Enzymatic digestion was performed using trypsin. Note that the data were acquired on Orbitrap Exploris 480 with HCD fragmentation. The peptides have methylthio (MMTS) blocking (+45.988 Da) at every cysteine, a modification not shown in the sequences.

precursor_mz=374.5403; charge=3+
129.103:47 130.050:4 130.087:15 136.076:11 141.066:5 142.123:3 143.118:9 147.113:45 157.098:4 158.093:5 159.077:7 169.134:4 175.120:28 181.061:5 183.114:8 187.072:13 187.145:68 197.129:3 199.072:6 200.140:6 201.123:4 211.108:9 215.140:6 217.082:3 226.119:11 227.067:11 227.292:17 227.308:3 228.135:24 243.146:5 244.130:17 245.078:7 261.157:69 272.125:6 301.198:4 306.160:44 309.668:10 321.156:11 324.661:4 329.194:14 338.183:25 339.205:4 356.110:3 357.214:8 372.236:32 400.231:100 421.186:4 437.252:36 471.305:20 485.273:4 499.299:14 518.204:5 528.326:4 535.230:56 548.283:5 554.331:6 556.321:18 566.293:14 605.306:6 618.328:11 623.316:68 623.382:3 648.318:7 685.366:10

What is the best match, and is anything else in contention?
RTAAVGEVYR - 99%

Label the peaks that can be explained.
136.076 [immonium Y], 158.093 [y1-17], 175.120 [y1], 226.119 [internal TAA-18], 228.135 [internal AVG], 244.130 [internal TAA], 301.198 [a3], 321.156 [y2-17], 329.194 [b3], 338.183 [y2], 372.236 [a4], 400.231 [b4], 437.252 [y3], 471.305 [a5], 499.299 [b5], 528.326 [a6], 548.283 [y4-18], 556.321 [b6], 566.293 [y4], 605.306 [y5-18], 623.316 [y5], 685.366 [b7]